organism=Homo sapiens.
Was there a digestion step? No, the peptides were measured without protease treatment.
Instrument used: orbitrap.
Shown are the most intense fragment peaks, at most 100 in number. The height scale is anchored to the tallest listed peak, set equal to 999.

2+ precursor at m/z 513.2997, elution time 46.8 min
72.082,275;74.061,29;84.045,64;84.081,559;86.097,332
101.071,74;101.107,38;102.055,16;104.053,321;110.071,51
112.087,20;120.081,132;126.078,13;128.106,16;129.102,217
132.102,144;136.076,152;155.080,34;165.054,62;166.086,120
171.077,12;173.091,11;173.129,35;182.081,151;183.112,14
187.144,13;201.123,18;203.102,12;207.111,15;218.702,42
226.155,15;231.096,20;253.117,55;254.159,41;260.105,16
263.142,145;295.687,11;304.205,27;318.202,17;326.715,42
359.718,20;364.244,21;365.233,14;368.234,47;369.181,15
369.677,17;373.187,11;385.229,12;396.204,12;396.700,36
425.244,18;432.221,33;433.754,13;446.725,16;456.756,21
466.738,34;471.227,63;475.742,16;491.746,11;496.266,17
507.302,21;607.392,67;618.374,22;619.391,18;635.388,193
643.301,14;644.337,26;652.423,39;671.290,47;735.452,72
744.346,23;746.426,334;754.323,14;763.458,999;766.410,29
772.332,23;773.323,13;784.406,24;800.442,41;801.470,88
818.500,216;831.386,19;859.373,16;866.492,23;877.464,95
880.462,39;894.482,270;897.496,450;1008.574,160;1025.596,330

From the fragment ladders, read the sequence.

The precursor at m/z 513.2997, charge 2+, has a neutral mass of 1024.585 Da.

Starting from water plus a proton (19.018), the y series reads from the C-terminus:
y1 132.102: +113.084 = L/I
y2 263.142: +131.040 = M
y? 644.337: +381.195 = a gap of unknown composition
y? 800.442: +156.105 = R
y? 897.496: +97.054 = P
From the final y ion to the full peptide (MH+): 128.10 = K

Series: b; read from: N-terminus; start: a proton (1.007):
b2 226.155: +225.148 = a gap that may be K + P (this step gives no order)
b? 635.388: +409.233 = a gap of unknown composition
b? 763.458: +128.070 = Q
b? 894.482: +131.024 = M
Interval from the last b ion to the full peptide (MH+ less H2O): 113.10 = L/I

From b 635.388, y 644.337 and the neutral mass: 253.13 = a gap of unknown composition

Reading, N- to C-terminus: KPR<253.13>QML (unresolved stretches are given as masses). Leu and Ile weigh the same, so both are written L.

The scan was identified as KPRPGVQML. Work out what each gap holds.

253.13 Da is PGV, whose residues add up to 253.143.
Calculated mass 1024.585 Da; observed 1024.585 Da.

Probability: 99%
Interpreted peaks: 72.082 -> V immonium, 84.045 -> Q-NH3 immonium, 84.081 -> K-NH3 immonium, 86.097 -> L/I immonium, 101.071 -> Q immonium, 101.107 -> a1, 104.053 -> M immonium, 112.087 -> R-NH3 immonium, 132.102 -> y1, 155.080 -> int(PG), 226.155 -> b2, 254.159 -> int(PR), 260.105 -> int(QM), 263.142 -> y2, 318.202 -> b6^2, 364.244 -> b3-H2O, 365.233 -> b3-NH3, 373.187 -> y3-H2O, 507.302 -> int(PRPGV), 618.374 -> b6-NH3, 635.388 -> b6, 644.337 -> y6, 746.426 -> b7-NH3, 763.458 -> b7, 800.442 -> y7, 877.464 -> b8-NH3, 880.462 -> y8-NH3, 894.482 -> b8, 897.496 -> y8, 1025.596 -> p